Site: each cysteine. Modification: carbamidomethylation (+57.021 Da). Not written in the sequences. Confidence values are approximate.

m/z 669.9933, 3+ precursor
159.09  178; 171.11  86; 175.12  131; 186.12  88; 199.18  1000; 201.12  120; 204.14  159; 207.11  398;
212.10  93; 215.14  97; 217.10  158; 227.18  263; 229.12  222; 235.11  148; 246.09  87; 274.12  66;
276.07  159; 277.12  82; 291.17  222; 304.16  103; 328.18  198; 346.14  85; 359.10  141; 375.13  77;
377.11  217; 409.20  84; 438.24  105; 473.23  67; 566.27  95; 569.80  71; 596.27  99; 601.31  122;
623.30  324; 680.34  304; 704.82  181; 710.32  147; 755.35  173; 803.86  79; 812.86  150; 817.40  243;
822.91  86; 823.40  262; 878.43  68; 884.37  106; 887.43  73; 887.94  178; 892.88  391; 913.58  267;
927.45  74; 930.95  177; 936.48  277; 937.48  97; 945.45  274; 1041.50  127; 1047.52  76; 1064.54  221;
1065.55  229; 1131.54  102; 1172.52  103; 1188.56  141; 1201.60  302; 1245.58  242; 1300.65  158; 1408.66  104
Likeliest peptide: FSEMNVVHQILNYEER - 0.99
PTMs: none
Formula: C88H134N24O28S
Monoisotopic mass: 2006.9520 Da
Matched intensity: 31%
Observed mass: 2006.958 Da
Order taken from the database: M4-V6, Y13-E14
Fragment matches:
175.12  y1
304.16  y2
596.27  y4
710.32  y5
823.40  y6
936.48  y7
1064.54  y8
1201.60  y9
601.31  y9^2+
1300.65  y10
822.91  y13^2+
887.43  y14^2+
930.95  y15^2+
235.11  b2
1047.52  y8-17
878.43  y14-18^2+
217.10  b2-18
346.14  b3-18
207.11  a2
375.13  internal-EMN
1065.55  y8 M+1
Further peaks fit a co-eluting peptide: IICDTYGGWGAHGGGAFSGK (3+, m/z 670.98): y2 204.14, b2 227.18, y3 291.17, y4 438.24, y9 817.40, y11 945.45, y12 1131.54, y13 1188.56, y14 1245.58

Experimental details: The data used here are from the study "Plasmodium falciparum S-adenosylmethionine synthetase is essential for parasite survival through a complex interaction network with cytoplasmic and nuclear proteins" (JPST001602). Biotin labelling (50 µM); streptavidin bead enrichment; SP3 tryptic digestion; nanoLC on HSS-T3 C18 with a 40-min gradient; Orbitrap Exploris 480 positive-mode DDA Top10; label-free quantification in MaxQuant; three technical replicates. Protease for the digest: trypsin. The method of fragmentation was HCD.